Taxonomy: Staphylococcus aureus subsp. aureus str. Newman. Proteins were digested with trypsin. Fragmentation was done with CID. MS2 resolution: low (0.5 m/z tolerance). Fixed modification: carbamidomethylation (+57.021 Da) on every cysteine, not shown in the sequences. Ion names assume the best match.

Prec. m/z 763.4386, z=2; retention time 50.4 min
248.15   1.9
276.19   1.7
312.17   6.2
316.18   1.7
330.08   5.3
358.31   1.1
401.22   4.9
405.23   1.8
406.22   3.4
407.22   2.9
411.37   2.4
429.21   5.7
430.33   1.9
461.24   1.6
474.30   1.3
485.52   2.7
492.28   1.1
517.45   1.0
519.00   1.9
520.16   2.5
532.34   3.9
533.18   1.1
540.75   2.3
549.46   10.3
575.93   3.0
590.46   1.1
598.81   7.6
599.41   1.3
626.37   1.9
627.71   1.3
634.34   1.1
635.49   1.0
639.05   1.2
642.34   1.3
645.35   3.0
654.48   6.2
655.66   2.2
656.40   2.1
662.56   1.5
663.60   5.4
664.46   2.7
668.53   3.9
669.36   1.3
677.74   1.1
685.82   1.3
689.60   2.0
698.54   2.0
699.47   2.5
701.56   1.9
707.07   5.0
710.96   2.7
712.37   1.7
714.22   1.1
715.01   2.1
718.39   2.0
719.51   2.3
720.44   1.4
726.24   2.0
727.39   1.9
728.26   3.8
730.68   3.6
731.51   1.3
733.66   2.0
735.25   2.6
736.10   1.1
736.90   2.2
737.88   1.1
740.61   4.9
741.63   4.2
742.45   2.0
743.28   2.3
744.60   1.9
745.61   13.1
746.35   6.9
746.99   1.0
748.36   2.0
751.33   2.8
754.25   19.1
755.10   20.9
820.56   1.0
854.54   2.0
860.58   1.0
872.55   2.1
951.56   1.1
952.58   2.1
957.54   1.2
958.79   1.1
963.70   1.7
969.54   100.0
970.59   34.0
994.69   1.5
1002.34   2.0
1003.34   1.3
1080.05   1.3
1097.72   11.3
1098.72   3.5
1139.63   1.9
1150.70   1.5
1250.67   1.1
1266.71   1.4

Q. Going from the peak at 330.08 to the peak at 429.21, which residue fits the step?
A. Gap of 99.13 observed, consistent with residue mass 99.07 for valine (V).

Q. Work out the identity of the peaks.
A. 969.54 y9, 970.59 y9 isotope, 754.25 prec-H2O^2, 1097.72 y10, 549.46 y10^2, 312.17 b3-H2O, 654.48 b6, 429.21 b4, 663.60 y12^2, 330.08 b3, 707.07 y13^2, 401.22 a4, 532.34 y5, 1098.72 y10 isotope, 645.35 y6, 485.52 y9^2, 411.37 b4-H2O, 655.66 b6 isotope, 952.58 y9-NH3, 872.55 y8, 430.33 b4 isotope, 533.18 y5 isotope

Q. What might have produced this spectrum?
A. LSEVKPLNIAQASR (prob. 0.99)

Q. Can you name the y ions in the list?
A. y5, y6, y8, y9, y10, y12 and y13.

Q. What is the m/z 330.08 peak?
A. The identity of the m/z 330.08 peak is b3: the first 3 residues (LSE), charge 1+.

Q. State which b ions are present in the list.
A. b3, b4 and b6.